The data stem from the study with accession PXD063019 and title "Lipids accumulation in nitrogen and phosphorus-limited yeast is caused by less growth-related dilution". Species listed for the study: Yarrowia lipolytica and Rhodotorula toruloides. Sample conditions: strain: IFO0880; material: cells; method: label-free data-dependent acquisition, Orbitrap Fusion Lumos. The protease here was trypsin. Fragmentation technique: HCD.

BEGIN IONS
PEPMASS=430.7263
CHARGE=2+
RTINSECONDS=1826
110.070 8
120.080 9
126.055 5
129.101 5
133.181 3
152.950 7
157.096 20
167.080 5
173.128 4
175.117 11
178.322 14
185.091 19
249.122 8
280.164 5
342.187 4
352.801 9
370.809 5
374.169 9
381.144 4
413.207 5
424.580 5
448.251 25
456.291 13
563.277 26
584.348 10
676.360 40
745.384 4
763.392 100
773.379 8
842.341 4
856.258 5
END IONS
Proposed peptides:
  PSLDSVSR | fairly high, 95%
Mods: none | Molecular formula: C35H61N11O14 | Mass error: -2.2 ppm | Bond coverage: 5 of 7 | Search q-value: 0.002 | Specificity: one end was not made by the enzyme | Stretches of unproven order: S5-S7
Fragment assignments:
- a2, 157.096
- b2-H2O, 167.080
- y1, 175.117
- b2, 185.091
- b3-H2O, 280.164
- b4, 413.207
- y4, 448.251
- y5, 563.277
- y6, 676.360
- y7-H2O, 745.384
- y7, 763.392